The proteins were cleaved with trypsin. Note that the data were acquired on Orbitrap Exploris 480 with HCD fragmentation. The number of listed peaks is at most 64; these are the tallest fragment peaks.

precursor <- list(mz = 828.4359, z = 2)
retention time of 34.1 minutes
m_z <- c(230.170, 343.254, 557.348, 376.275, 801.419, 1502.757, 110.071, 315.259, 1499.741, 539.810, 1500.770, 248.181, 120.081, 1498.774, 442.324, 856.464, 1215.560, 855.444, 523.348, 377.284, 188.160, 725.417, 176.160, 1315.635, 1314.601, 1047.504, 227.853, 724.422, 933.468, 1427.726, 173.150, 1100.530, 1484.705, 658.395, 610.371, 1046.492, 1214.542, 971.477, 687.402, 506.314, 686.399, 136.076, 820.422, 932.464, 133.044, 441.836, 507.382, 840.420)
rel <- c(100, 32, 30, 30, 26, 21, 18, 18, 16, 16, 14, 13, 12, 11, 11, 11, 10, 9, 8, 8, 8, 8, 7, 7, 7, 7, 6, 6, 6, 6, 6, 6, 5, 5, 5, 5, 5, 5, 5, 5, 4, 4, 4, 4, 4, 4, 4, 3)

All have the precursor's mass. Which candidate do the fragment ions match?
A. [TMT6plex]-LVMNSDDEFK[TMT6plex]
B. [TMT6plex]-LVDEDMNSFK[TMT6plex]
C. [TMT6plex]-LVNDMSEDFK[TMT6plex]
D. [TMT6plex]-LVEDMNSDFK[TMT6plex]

B; [TMT6plex]-LVDEDMNSFK[TMT6plex]. Matched b and y ions stand at 6 for A, 13 for B, 6 for C and 7 for D.

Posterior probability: 0.99
Peak identities:
- 376.275: y1
- 523.348: y2
- 610.371: y3
- 724.422: y4
- 855.444: y5
- 1214.542: y8
- 343.254: b1
- 442.324: b2
- 557.348: b3
- 686.399: b4
- 801.419: b5
- 932.464: b6
- 1046.492: b7
- 506.314: y2-NH3
- 315.259: a1
- 658.395: a4
- 120.081: imm. F
- 230.170: tag ion